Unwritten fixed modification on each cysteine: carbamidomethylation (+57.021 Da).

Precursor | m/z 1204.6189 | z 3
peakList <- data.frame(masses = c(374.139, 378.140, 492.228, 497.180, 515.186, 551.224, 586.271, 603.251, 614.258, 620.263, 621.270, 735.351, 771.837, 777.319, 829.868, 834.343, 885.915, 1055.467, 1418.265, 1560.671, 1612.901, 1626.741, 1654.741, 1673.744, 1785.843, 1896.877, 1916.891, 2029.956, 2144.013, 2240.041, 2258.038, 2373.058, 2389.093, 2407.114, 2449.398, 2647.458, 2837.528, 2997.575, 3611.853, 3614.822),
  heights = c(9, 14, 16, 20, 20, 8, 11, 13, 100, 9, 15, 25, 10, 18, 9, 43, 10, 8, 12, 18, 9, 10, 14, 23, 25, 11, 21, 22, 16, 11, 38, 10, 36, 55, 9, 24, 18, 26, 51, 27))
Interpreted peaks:
mz,ion
1612.901,y16
2647.458,y26
1418.265,y28²⁺ +GM
515.186,b5
614.258,b6 +V
777.319,b7 +Y
834.343,b8 +G
497.180,b5-H2O
Top candidate: CVASN[Ammonia-loss]VYGMAQSVVNLSVHGPPTVSVLPEGPVHVK
Estimated probability: 35%

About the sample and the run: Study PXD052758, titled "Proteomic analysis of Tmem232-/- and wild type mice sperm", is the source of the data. Sample organism: Mus musculus. Experimental condition: material: sperm from caudal epididymis; time: 8 weeks old; multiplexed genotypes: Tmem232 knockout and wild type. The proteins were cleaved with trypsin. Measurements were performed with timsTOF Pro as the instrument. Fragments with a clear isotope pattern were recalculated as singly charged ions.